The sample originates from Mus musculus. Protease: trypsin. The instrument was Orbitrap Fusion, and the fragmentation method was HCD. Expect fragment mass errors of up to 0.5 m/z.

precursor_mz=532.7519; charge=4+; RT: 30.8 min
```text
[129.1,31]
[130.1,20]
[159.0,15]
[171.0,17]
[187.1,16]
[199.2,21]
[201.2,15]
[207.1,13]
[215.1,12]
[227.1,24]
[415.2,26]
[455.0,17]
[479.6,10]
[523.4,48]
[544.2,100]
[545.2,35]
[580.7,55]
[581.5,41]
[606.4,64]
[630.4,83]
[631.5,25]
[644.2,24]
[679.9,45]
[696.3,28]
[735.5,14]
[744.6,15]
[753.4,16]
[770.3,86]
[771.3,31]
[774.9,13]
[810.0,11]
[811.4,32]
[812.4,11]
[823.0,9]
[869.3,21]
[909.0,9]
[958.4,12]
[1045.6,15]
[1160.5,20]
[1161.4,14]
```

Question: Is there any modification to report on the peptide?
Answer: None.

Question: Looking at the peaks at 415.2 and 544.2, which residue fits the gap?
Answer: gap=129.0; residue=glutamate (E); residue mass=129.0

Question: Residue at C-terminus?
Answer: K = lysine.

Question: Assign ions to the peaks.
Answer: [(129.1, "a1 or y1-H2O"), (415.2, "b3"), (479.6, "y7 2+"), (523.4, "y8 2+"), (544.2, "b4"), (545.2, "b4 isotope"), (580.7, "y9 2+"), (630.4, "y10 2+"), (679.9, "y11 2+"), (696.3, "y5"), (735.5, "y12-H2O 2+"), (744.6, "y12 2+"), (770.3, "b6"), (771.3, "b6 isotope"), (811.4, "y6"), (812.4, "y6 isotope"), (823.0, "b14-H2O 2+"), (869.3, "b7"), (958.4, "y7"), (1045.6, "y8"), (1160.5, "y9"), (1161.4, "y9 isotope")]

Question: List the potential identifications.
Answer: {"REEEPEVVDSFDTERYK": 0.99}

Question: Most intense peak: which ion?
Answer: Peak at m/z 544.2, assigned b4: the first 4 residues (REEE), charge 1+.